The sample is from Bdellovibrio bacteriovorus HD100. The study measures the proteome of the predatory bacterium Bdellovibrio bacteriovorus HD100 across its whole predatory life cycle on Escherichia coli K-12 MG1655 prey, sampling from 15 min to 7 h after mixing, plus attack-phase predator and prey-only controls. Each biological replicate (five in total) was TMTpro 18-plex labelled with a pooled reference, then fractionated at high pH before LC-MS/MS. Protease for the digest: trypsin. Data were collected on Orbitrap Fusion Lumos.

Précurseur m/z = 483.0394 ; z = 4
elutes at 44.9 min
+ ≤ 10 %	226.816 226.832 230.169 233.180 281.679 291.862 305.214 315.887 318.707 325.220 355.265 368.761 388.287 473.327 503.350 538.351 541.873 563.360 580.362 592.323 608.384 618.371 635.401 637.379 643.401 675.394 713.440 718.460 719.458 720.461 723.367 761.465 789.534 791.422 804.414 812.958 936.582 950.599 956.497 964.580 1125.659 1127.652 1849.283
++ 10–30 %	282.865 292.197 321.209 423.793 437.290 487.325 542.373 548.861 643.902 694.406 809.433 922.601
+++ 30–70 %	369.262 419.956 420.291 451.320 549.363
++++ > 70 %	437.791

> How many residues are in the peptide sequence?
Its length is 9 residues.

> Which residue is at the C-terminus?
Lysine [K].

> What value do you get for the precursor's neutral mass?
Result 1928.128 Da; calc: (m/z − 1.00728) × 4.

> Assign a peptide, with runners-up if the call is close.
#1 [TMTpro]-K[TMTpro]HVFDGGEK[TMTpro], very strong

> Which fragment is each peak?
m/z 281.679: y2-H2O++
m/z 292.197: b2+++
m/z 305.214: tag ion
m/z 325.220: b3+++
m/z 369.262: b1++
m/z 437.791: b2++
m/z 451.320: y1
m/z 487.325: b3++
m/z 580.362: y2
m/z 618.371: b5++
m/z 637.379: y3
m/z 675.394: b7++
m/z 694.406: y4
m/z 791.422: y5-H2O
m/z 809.433: y5
m/z 956.497: y6

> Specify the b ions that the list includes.
b1, b2, b3, b5 and b7.

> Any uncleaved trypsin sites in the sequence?
The missed-cleavage count is 1, with no cut after K1.

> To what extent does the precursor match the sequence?
The error is -0.8 ppm, given a calculated m/z of 483.0398.